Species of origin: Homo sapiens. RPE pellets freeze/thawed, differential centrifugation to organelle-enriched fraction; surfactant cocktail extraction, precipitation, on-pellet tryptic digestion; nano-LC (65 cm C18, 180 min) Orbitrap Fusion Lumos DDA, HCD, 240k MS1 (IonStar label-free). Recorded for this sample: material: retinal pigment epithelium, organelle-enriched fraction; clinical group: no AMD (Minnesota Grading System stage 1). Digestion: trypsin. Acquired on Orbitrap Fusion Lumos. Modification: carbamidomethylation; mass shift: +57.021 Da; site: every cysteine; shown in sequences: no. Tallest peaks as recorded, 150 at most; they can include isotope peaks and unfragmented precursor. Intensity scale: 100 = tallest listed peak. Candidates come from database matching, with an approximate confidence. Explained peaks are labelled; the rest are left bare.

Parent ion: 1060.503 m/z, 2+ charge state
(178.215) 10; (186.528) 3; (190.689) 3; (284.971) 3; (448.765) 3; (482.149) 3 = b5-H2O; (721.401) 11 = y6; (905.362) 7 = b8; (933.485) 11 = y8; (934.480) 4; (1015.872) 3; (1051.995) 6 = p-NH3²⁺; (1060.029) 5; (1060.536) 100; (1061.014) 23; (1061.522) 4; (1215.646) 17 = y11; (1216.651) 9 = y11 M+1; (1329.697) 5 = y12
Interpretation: (pyro)-QDGESYKNPGKPDGVNYIR, low, 60%; or other, low, 40%
Observed mass: 2118.991 Da